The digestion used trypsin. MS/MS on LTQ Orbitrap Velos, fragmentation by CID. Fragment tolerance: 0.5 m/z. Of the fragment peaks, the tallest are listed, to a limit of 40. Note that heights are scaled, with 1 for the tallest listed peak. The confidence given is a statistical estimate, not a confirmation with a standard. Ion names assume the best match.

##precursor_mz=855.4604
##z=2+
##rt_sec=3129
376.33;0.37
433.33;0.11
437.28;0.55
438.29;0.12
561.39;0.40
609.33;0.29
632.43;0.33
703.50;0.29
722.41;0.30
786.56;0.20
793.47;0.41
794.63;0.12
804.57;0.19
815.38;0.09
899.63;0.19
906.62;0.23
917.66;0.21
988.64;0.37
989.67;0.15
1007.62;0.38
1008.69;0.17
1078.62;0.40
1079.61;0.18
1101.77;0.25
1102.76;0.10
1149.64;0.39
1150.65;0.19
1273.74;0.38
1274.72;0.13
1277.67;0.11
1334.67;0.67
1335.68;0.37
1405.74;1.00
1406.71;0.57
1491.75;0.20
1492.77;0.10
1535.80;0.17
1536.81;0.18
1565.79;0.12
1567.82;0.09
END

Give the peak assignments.
- 437.28: y3
- 609.33: y5
- 722.41: y6
- 793.47: y7
- 906.62: y8
- 1007.62: y9
- 1078.62: y10
- 1149.64: y11
- 1277.67: y12
- 1334.67: y13
- 376.33: b1
- 433.33: b2
- 561.39: b3
- 632.43: b4
- 703.50: b5
- 804.57: b6
- 917.66: b7
- 988.64: b8
- 1101.77: b9
- 1273.74: b11
- 1535.80: b13
- 786.56: b6-18
- 899.63: b7-18
- 438.29: y3 M+1
- 794.63: y7 M+1
- 989.67: b8 M+1
- 1008.69: y9 M+1
- 1079.61: y10 M+1
- 1102.76: b9 M+1
- 1150.65: y11 M+1
- 1274.72: b11 M+1
- 1335.68: y13 M+1
- 1536.81: b13 M+1

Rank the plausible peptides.
(itraq8)-AGQAATLALGDFDR
Chance of being right: 99%
Not ruled out: none